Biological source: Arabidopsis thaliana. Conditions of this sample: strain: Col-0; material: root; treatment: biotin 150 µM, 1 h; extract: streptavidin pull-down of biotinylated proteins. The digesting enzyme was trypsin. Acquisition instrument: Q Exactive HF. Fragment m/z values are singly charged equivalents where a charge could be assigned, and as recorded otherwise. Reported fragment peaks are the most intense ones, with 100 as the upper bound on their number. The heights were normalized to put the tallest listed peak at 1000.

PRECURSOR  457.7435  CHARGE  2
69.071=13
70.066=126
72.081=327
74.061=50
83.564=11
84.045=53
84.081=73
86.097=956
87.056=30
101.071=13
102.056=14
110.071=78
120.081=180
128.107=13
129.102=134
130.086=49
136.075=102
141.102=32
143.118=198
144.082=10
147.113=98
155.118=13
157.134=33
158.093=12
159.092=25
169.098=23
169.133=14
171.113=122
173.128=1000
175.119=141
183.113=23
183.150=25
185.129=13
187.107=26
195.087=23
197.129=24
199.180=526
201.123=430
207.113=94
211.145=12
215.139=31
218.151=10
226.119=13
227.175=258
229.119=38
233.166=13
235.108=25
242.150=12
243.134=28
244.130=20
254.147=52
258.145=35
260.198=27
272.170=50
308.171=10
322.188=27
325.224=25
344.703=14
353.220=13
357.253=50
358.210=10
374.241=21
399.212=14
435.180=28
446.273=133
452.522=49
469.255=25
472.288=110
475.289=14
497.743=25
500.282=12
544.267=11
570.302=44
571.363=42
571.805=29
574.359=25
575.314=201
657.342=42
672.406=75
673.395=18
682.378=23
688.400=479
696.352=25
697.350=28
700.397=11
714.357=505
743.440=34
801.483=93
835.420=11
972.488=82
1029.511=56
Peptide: SLGSTFFR
Assignment confidence: 99%
Competing matches: -
PTMs: none; Molecular formula: C42H63N11O12; Calculated monoisotopic mass: 913.4658 Da; Precursor error: +7.3 ppm; Share of listed intensity explained: 46%; Bond coverage: 6 of 7; Precursor neutral mass: 913.472 Da
What each peak is: 74.061: Imm-T; 86.097: Imm-L/I; 120.081: Imm-F; 143.118: int(LG-CO); 158.093: y1-NH3; 171.113: int(LG); 173.128: a2; 175.119: y1; 183.113: b2-H2O; 201.123: b2; 258.145: b3; 322.188: y2; 469.255: y3; 570.302: y4; 696.352: y6-H2O; 714.357: y6